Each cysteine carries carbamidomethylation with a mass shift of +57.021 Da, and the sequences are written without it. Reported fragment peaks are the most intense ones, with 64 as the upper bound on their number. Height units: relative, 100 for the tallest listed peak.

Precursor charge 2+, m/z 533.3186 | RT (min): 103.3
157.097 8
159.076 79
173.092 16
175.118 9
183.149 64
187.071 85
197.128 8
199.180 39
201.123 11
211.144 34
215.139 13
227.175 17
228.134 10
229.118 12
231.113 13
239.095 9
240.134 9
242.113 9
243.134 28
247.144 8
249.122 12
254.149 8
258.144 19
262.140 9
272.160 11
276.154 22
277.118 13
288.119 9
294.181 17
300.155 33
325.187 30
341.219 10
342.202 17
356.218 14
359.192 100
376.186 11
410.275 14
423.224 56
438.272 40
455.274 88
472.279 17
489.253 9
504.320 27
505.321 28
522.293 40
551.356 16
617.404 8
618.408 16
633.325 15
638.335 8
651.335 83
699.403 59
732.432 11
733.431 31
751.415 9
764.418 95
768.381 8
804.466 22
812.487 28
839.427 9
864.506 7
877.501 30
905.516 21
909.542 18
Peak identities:
359.192	y3
455.274	y8^2
699.403	y6
438.272	int(PLNI)
325.187	int(PLN)
812.487	y7
909.542	y8
472.279	y4
551.356	int(PLNII)
341.219	int(LNI)
262.140	y2
157.097	b2
254.149	b3
Peptide candidates: {"GVPLNIIPDK": 0.99}
Modified residues: none | Molecular formula: C49H84N12O14 | Precursor error: -0.3 ppm | Share of listed intensity explained: 27% | Backbone bonds with an ion: 6 of 9 | Precursor neutral mass: 1064.623 Da | Order taken from the database: G1-V2, N5-I6, D9-K10
Probably co-isolated: GEIIEVFEK (2+, m/z 532.29): b2 187.071, y2 276.154, b3 300.155, y3 423.224, y4 522.293, y5 651.335, y6 764.418, y7 877.501

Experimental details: This one is from Aquifex aeolicus. Experimental condition: strain: VF5; material: cells; medium: SME mineral medium with thiosulfate under H2/CO2; time: late exponential phase; extract: total protein extract (5% SDS), S-Trap digestion. Cleaved with trypsin. Instrument used: Q Exactive. Fragmentation used: HCD.